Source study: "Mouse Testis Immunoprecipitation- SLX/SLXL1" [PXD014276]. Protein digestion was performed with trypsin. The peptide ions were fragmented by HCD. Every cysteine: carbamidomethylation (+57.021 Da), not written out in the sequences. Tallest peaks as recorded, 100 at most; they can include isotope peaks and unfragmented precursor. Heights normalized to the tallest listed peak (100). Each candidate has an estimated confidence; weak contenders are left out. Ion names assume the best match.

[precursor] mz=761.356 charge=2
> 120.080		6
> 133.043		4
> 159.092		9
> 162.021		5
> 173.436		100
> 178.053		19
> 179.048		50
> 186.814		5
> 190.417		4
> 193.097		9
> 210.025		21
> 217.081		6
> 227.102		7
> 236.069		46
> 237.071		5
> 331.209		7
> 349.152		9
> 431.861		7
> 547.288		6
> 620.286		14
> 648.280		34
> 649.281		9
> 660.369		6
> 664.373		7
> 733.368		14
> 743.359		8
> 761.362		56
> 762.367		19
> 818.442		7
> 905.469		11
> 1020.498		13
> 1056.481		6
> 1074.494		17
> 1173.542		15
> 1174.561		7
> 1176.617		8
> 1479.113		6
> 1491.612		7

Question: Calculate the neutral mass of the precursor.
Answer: With 1.00728 as the proton mass, (m/z − 1.00728) × 2 = 1520.697 Da.

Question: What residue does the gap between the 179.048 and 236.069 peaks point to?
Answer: The gap equals 57.021 and corresponds to glycine (G), which has a residue mass of 57.021.

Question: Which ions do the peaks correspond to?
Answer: y1 at 179.048, y2 at 236.069, b5 at 648.280, b9 at 1074.494, b10 at 1173.542, a5 at 620.286, y3 at 349.152, b5 iso1 at 649.281, b6-H2O at 743.359, b9-H2O at 1056.481, imm F at 120.080, b2 at 217.081, y2 iso1 at 237.071, imm C(cam) at 133.043

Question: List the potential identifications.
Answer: SEFFHLPSEVLGC (confidence 99%)

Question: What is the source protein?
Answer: Tudor domain-containing protein 6 (Tdrd6, P61407), residues 117 to 129.